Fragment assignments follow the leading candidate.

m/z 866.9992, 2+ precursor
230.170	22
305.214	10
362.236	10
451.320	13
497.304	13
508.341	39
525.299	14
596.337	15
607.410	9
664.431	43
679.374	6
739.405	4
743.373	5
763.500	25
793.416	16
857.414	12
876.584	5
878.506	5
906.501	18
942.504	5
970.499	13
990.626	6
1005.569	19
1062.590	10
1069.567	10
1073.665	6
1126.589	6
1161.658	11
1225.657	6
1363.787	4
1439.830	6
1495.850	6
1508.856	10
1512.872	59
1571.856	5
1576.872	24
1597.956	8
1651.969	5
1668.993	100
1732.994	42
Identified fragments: 305.214 is intact tag | 362.236 is b(1) | 451.320 is y(1) | 497.304 is a(2) | 508.341 is y(2) | 525.299 is b(2) | 596.337 is b(3) | 607.410 is y(3) | 664.431 is y(4) | 679.374 is b(4)-64 | 743.373 is b(4) | 763.500 is y(5) | 793.416 is b(5)-64 | 857.414 is b(5) | 876.584 is y(6) | 906.501 is b(6)-64 | 942.504 is a(6) | 970.499 is b(6) | 990.626 is y(7) | 1005.569 is b(7)-64 | 1062.590 is b(8)-64 | 1069.567 is b(7) | 1073.665 is y(8)-64 | 1126.589 is b(8) | 1161.658 is b(9)-64 | 1225.657 is b(9) | 1732.994 is prec
Candidate: (tmtpro)-GYAM(ox)NIVGVGK(tmtpro)
Match probability: 0.99
Bonds covered: 10 of 10
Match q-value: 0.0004
Source protein: Myomesin-3 (MYOM3, A0A9F2N3M7)
Organism: Python bivittatus
Order not fixed by the main ion series: none

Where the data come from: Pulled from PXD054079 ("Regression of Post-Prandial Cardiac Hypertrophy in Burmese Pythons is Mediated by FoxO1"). Source organism: Python bivittatus. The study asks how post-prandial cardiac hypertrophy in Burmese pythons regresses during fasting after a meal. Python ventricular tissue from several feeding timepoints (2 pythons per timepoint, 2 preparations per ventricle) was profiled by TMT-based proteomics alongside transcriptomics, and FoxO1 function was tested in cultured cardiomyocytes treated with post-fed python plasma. Conditions of this sample: material: heart ventricle tissue; mixed: pooled feeding timepoints (TMT multiplex). Cleaved with trypsin. Mass spectrometer: Q Exactive HF-X. Multiply charged fragments may be listed at their singly charged m/z, since the data were charge-deconvoluted.